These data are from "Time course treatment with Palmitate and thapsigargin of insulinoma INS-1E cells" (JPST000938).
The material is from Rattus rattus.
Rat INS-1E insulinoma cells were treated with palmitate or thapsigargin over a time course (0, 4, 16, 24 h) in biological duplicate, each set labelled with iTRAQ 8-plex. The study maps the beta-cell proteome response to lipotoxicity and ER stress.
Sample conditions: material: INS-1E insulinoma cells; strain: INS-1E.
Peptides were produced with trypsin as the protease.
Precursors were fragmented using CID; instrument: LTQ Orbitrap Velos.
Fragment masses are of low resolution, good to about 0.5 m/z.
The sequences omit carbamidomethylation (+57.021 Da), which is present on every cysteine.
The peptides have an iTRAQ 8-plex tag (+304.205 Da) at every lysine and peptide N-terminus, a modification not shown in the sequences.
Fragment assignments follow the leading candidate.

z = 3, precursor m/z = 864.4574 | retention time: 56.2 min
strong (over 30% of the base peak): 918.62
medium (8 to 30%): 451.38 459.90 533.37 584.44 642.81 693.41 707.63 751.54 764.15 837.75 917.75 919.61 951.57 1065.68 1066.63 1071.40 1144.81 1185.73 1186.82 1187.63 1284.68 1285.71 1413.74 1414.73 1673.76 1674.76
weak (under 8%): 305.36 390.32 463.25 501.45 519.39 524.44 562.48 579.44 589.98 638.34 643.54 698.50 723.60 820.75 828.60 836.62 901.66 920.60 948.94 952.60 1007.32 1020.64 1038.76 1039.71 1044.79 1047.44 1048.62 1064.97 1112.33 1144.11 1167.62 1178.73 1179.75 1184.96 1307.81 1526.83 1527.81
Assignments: y1 451.38, y5²⁺ 459.90, b2-H2O 501.45, b2 519.39, y6²⁺ 533.37, y2-NH3 562.48, y2 579.44, y7²⁺ 589.98, b8²⁺ 642.81, y3 693.41, b9-H2O²⁺ 698.50, b9²⁺ 707.63, b10²⁺ 764.15, b11-H2O²⁺ 828.60, b11²⁺ 837.75, y5 918.62, y5+i 919.61, b5 951.57, b5+i 952.60, b6-H2O 1020.64, y6 1065.68, y6+i 1066.63, b15²⁺ 1071.40, b7-H2O 1167.62, y7 1178.73, y7+i 1179.75, b7 1185.73, b7+i 1186.82, b8 1284.68, b8+i 1285.71, y8 1307.81, b9 1413.74, b9+i 1414.73, b10 1526.83, b10+i 1527.81, b11 1673.76, b11+i 1674.76
Sequence: TIDW[+31.9898]VSFVEIM[+15.9949]PQNQK (very likely)
Formula: C102[13C]14H183N27[15N]2O35S
Intensity explained: 76%
Bond coverage: 10 of 15
Residues whose order the peaks leave open: T1-I2, D3-V5, S6-F7, P12-Q13